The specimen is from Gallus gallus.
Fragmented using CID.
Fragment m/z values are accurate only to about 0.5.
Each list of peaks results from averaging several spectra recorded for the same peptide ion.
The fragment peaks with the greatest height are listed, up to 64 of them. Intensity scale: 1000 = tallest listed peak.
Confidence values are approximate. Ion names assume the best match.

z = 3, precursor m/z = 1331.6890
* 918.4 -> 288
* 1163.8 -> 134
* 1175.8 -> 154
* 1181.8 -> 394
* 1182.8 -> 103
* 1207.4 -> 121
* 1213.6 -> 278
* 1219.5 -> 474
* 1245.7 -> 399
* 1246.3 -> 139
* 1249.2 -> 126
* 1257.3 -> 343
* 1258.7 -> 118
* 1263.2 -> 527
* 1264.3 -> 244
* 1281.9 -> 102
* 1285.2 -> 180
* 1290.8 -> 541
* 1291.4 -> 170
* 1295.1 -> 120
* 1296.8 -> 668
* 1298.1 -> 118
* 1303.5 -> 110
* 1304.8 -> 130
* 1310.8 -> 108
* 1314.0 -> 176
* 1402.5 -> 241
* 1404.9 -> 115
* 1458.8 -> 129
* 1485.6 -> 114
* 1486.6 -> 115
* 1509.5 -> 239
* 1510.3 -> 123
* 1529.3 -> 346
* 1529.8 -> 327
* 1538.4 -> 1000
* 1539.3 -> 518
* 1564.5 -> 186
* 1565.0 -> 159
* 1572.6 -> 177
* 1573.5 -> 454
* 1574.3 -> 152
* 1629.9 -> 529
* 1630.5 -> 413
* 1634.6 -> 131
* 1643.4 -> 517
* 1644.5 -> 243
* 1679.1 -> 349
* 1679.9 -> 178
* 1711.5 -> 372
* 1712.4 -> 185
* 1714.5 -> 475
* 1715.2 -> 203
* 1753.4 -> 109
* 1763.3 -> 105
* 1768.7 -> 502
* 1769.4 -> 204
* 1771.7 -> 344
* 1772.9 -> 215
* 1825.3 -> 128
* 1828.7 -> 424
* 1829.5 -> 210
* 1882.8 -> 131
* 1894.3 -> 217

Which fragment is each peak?
y9 at 918.4, y23++ at 1245.7, y24++ at 1295.1, y26++ at 1402.5, y27++ at 1458.8, y28++ at 1509.5, y29++ at 1573.5, y30++ at 1629.9, y31++ at 1711.5, y32++ at 1768.7, y33++ at 1825.3, y34++ at 1882.8, b11 at 1303.5, b12 at 1404.9, b23++ at 1298.1, b27++ at 1538.4, b29++ at 1643.4, b30++ at 1679.1, b31++ at 1714.5, b32++ at 1771.7, b32+++ at 1181.8, b33++ at 1828.7, b33+++ at 1219.5, b34++ at 1894.3, b34+++ at 1263.2, b35+++ at 1296.8, y29-H2O++ at 1564.5, b27-H2O++ at 1529.3, b29-H2O++ at 1634.6

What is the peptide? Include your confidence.
NDDLNYIQTLLTVSLTLHLLQADEHTLPIAADLMTS - secure

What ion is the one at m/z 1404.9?
At m/z 1404.9 the ion is b12, which denotes the first 12 residues (NDDLNYIQTLLT), charge 1+.

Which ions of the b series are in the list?
b11, b12, b23, b27, b29, b30, b31, b32, b33, b34 and b35.

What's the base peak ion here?
The signal at m/z 1538.4 is annotated b27++: the first 27 residues (NDDLNYIQTLLTVSLTLHLLQADEHTL), charge 2+.